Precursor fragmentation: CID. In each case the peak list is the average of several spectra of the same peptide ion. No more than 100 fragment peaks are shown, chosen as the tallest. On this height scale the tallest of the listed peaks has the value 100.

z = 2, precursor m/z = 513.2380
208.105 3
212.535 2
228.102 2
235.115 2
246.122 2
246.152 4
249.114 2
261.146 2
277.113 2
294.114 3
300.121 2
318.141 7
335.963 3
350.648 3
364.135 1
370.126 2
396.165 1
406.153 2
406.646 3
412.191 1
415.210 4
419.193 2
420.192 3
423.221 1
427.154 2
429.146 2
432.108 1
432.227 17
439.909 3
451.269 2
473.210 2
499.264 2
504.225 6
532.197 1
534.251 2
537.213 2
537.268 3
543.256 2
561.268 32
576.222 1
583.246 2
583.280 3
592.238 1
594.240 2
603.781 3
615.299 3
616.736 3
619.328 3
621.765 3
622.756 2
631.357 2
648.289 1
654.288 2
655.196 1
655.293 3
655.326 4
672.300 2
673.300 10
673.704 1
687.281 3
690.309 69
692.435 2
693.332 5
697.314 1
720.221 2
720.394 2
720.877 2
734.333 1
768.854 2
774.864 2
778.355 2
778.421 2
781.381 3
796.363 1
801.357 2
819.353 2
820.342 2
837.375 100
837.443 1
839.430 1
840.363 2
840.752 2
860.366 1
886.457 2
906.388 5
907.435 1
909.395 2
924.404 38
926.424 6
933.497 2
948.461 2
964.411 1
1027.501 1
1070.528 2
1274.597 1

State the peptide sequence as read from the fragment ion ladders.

With a charge of 2+, the precursor at m/z 513.2380 amounts to 1024.461 Da as a neutral molecule.

Stepping through the y ions from the C-terminus, beginning from water plus a proton (19.018):
y2 246.152: +227.134 = tentatively A + R, or L/I + N, or Q + V, order unknown
y3 432.227: +186.075 = W
y4 561.268: +129.041 = E
y5 690.309: +129.041 = E
y6 837.375: +147.066 = F
y7 924.404: +87.029 = S
Subtract the last y ion from the whole peptide (MH+): 101.06 = T

So far the sequence reads TSFEEW[227.134 Da], with masses in place of the unread parts.

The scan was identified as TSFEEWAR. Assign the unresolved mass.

227.134: AR, 227.138 by calculation
Calculated mass 1024.461 Da; observed 1024.461 Da.

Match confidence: 99%
Ion assignments:
y2 246.152
y3 432.227
y4 561.268
y5 690.309
y6 837.375
y6++ 419.193
y7 924.404
y4-H2O 543.256
y5-H2O 672.300
y6-NH3 820.342
y7-H2O 906.388
b3-H2O 318.141
b5-H2O 576.222
precursor-H2O++ 504.225
internal FE 277.113
internal FEE 406.153
internal FEEW 592.238